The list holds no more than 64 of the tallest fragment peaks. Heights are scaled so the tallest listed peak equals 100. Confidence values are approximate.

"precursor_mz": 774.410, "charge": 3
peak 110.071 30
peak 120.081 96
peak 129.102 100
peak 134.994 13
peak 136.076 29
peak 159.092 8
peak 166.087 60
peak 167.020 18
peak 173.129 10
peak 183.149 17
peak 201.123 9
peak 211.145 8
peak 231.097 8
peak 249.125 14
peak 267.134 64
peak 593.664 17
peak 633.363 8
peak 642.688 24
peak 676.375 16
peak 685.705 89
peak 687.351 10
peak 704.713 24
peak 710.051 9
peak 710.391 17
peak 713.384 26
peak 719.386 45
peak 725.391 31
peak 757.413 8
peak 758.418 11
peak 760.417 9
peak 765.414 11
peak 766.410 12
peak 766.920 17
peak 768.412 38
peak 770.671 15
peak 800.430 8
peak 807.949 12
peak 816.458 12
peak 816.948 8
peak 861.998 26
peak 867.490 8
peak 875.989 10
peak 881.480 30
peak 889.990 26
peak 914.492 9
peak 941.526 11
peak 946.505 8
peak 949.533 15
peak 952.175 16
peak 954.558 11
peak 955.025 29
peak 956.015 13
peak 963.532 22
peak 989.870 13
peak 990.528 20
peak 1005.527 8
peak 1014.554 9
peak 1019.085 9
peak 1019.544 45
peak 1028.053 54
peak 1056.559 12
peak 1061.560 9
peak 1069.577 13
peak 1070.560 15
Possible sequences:
  PLNPRKNRERAAEVFFETF, very likely, 90%
Modified residues: none
Calculated mass: 2320.2076 Da
Cleavages seen: 7 of 18
Protein: Alpha-centractin (ACTR1A, P61163)
Position in protein: 114-132
Taxon: Homo sapiens
Stretches of unproven order: P1-L2, N3-E13
Fragment ions:
mz,ion
120.081,immonium F
166.087,y1+
183.149,a2+
211.145,b2+
231.097,ET internal
249.125,y2-H2O+
267.134,y2+
758.418,b13-NH3++
766.920,b13++
768.412,precursor-H2O+++
807.949,b14-NH3++
816.458,b14++
881.480,b15-NH3++
889.990,b15++
955.025,b16-NH3++
963.532,b16++
1019.544,b17-NH3++
1028.053,b17++
1069.577,b18-H2O++

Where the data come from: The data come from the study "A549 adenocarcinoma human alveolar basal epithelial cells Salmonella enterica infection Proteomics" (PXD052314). The study's record names Escherichia coli and Homo sapiens. The study asks whether proteasome-derived peptides act as antimicrobial defense peptides and how proteasome composition changes during bacterial infection. A549 lung epithelial cells were infected with Salmonella enterica for 1 or 4 hours in triplicate and analysed by whole-cell shotgun proteomics, peptidomics of proteasome-derived peptides (MAPP) and proteasome pull-down proteomics. Sample details: strain: A549; material: cells. Digestion enzyme: none used. Fragmentation was carried out by HCD, with Orbitrap Exploris 480 as the instrument.